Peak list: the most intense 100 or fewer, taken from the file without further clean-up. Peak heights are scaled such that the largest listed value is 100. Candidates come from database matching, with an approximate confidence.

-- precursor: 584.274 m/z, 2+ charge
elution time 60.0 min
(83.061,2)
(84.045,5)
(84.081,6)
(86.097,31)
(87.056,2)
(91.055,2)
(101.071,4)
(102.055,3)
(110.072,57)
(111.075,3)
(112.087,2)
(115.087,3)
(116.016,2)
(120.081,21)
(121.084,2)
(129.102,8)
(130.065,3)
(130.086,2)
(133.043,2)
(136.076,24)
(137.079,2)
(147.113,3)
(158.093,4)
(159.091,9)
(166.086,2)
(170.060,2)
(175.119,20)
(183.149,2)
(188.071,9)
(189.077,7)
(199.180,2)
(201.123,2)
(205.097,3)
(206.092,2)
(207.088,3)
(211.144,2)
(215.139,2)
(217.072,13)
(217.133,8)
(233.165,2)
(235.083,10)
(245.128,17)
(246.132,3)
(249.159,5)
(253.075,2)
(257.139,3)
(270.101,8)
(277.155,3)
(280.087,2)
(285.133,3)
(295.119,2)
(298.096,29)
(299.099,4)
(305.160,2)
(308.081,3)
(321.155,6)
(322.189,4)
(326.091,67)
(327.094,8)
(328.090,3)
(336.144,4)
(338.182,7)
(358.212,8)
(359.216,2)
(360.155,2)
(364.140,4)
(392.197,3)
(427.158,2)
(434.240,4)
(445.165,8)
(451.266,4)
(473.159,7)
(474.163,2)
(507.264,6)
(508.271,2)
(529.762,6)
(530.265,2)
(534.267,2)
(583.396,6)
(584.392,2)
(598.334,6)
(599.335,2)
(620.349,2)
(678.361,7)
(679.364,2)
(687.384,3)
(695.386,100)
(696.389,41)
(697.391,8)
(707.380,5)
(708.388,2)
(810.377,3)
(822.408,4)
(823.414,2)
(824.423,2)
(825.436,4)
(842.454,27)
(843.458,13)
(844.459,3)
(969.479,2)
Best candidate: (+27.99)-C(+57.02)HFPFIYR (highly likely)
Calculated mass: 1166.5331 Da; Backbone bonds with an ion: 6 of 7; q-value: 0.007; Precursor neutral mass: 1166.533 Da
Ion assignments:
Imm-L/I: 86.10
Imm-H: 110.07
Imm-H isotope: 111.08
Imm-R-NH3: 112.09
Imm-F: 120.08
Imm-F isotope: 121.08
Imm-C(cam): 133.04
Imm-Y: 136.08
Imm-Y isotope: 137.08
y1-NH3: 158.09
y1: 175.12
FP-CO internal: 217.13
FP internal: 245.13
FP internal isotope: 246.13
IY-CO internal: 249.16
HF-CO internal: 257.14
IY internal: 277.16
HF internal: 285.13
a2: 298.10
a2 isotope: 299.10
b2-H2O: 308.08
y2-NH3: 321.16
b2: 326.09
b2 isotope: 327.09
y2: 338.18
PFI internal: 358.21
PFI internal isotope: 359.22
FPF internal: 392.20
y3-NH3: 434.24
a3: 445.17
y3: 451.27
b3: 473.16
b3 isotope: 474.16
y4: 598.33
y4 isotope: 599.34
y5-NH3: 678.36
y5-NH3 isotope: 679.36
y5: 695.39
y5 isotope: 696.39
y5 2nd isotope: 697.39
y6-NH3: 825.44
y6: 842.45
y6 isotope: 843.46
y6 2nd isotope: 844.46

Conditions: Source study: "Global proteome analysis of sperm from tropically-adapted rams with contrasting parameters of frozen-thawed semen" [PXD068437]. The sample material stems from Ovis aries. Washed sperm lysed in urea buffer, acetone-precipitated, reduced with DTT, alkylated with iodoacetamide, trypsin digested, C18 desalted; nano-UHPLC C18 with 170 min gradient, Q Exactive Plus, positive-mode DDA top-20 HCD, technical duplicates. Conditions of this sample: strain: hair sheep. The digestion used trypsin. MS/MS acquired on Q Exactive Plus.